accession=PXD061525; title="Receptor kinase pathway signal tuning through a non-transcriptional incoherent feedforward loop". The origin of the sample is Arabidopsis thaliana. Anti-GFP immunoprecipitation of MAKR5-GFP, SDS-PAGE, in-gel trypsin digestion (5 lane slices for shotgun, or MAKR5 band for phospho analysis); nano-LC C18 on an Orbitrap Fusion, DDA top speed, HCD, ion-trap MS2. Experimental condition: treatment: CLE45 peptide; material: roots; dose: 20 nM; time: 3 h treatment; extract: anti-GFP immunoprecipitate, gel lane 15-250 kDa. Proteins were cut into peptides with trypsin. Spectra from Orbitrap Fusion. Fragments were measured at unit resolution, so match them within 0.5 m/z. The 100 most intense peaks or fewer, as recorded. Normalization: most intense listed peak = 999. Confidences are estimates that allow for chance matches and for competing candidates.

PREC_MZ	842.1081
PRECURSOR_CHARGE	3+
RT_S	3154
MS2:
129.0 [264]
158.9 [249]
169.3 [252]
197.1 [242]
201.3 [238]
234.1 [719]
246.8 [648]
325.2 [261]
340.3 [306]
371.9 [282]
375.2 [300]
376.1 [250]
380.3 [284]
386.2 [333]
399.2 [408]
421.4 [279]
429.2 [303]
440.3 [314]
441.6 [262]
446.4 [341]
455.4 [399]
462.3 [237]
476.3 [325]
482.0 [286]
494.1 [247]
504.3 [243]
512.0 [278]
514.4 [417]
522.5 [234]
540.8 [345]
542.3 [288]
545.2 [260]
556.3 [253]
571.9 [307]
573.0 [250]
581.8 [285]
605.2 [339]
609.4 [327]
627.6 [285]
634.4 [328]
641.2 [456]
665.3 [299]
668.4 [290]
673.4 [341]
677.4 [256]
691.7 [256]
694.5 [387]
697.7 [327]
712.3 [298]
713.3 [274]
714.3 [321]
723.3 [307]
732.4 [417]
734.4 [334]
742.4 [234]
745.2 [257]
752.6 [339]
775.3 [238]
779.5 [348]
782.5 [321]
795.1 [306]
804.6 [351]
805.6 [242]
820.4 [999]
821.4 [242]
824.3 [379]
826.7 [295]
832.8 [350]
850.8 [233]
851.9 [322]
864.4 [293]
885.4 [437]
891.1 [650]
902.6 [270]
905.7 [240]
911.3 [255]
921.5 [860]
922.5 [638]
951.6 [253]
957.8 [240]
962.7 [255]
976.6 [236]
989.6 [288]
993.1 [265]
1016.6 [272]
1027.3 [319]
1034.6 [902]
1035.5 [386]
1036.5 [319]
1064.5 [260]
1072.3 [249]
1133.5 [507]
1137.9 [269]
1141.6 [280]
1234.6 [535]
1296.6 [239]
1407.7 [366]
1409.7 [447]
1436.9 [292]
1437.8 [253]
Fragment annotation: 234.1 (y2 +SK), 634.4 (y6), 820.4 (y7 +W), 921.5 (y8 +T), 1034.6 (y9 +L), 1133.5 (y10 +V), 1234.6 (y11 +T), 375.2 (b3 +NFI), 476.3 (b4 +T), 694.5 (b6 +FA), 864.4 (b8 +GI), 129.0 (y1-H2O), 677.4 (b6-NH3), 951.6 (y18++ or b9), 158.9 (imm(W)), 821.4 (y7 13C), 922.5 (y8 13C), 1035.5 (y9 13C)
Ranked matches:
1. NFITFAGISPEITVLTWNNTASK: 99%
Molecular formula: C116H178N28O35
Monoisotopic mass: 2523.3009 Da
Precursor error: +0.6 ppm
Share of listed intensity explained: 25%
Backbone bonds with an ion: 11 of 22
Neutral mass: 2523.302 Da
Stretches of unproven order: N1-I3, F5-A6, G7-I8, S9-I12, N18-A21, S22-K23